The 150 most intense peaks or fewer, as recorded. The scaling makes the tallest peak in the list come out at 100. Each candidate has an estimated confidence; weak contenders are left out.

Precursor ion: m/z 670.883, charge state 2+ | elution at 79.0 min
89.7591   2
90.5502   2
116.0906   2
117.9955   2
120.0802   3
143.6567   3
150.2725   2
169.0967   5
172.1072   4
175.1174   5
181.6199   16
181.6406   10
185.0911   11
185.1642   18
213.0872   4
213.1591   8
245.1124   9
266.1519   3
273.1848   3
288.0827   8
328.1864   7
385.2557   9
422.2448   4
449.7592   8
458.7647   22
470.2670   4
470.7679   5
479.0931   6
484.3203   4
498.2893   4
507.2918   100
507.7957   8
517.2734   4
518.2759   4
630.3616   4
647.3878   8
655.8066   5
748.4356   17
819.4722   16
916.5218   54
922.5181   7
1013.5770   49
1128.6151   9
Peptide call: VLDPPATYVPIR - 0.99
Calculated mass: 1339.7500 Da | Intensity explained: 76% | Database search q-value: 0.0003 | Observed mass: 1339.751 Da
What each peak is: internal-PA = 169.10, y1 = 175.12, internal-DP-CO = 185.09, a2 = 185.16, internal-DP = 213.09, b2 = 213.16, internal-PPA = 266.15, b3 = 328.19, y3 = 385.26, y8-H2O++ = 449.76, y8++ = 458.76, y4 = 484.32, y9-H2O++ = 498.29, y9++ = 507.29, y9++ isotope = 507.80, y5-NH3 = 630.36, y5 = 647.39, y6 = 748.44, y7 = 819.47, y8 = 916.52, y9 = 1013.58

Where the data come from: Sample species: Arabidopsis thaliana. Conditions of this sample: genotype: DCS2 overexpression (YFP tag); treatment: immunoprecipitation bait DCS2 (YFP tag). Peptides were generated by digestion with trypsin. Instrument: Orbitrap Fusion; fragmentation: HCD.